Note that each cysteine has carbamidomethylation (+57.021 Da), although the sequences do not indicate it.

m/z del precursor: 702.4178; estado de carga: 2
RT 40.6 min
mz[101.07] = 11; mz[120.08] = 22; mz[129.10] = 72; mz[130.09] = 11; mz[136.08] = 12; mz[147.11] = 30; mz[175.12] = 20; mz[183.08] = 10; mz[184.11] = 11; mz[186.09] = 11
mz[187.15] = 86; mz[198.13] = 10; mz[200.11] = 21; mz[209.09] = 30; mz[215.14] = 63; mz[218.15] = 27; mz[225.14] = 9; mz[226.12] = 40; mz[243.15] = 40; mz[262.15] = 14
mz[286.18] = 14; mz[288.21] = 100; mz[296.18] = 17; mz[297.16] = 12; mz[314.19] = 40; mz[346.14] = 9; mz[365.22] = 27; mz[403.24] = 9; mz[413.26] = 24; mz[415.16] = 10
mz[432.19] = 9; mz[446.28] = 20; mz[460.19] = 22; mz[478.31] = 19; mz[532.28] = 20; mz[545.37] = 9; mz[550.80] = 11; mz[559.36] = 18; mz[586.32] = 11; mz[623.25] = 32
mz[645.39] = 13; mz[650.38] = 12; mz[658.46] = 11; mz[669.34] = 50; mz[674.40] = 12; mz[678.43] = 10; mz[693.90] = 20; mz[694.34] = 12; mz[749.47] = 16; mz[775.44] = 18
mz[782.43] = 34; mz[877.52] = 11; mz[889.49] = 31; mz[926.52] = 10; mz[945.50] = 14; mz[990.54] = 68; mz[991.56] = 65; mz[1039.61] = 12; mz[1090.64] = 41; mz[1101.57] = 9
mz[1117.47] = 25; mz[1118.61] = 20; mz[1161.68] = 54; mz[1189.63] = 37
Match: NKAVNQATVLFAK - 0.90
Chemical formula: C63H106N18O18 | Mass error: +19.8 ppm | Matched intensity: 41% | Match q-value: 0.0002 | Protein: Fructose-specific PTS transporter subunit EIIC (RAK27_05935, A0AAW9K4L0) | Residues: 70-82 | Taxon: Carnobacterium maltaromaticum | Precursor neutral mass: 1402.821 Da | Residues the ladder does not order: T8-V9
Marked peaks:
129.10,y_1-H2O
991.56,y_9
1161.68,y_11
1090.64,y_10
314.19,b_3
226.12,b_2-NH3
243.15,b_2
147.11,y_1
365.22,y_3
218.15,y_2
413.26,b_4
120.08,immonium F
693.90,prec-NH3 2+
478.31,y_4
296.18,b_3-H2O
749.47,y_7
645.39,y_12 2+
1039.61,b_10
297.16,b_3-NH3
130.09,y_1-NH3
101.07,immonium Q
877.52,y_8
926.52,b_9
678.43,y_6
225.14,b_2-H2O
Further peaks fit a co-eluting peptide: TLAQTNTDIALSR (2+), giving y_1 175.12, b_2 215.14, y_2 262.15, b_3 286.18, y_4 446.28, y_5 559.36, y_6 674.40, y_7 775.44, y_8 889.49, y_9 990.54, y_11 1189.63

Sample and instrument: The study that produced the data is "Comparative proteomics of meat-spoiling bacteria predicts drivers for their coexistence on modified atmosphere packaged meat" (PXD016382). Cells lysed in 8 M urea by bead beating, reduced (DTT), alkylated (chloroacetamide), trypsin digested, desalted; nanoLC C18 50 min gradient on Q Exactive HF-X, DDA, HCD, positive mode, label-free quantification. Conditions of this sample: material: bacterial cells; medium: meat simulation medium; time: exponential growth phase. Cleavage enzyme: trypsin. The peptide ions were fragmented by HCD; the mass spectrometer was Q Exactive HF-X.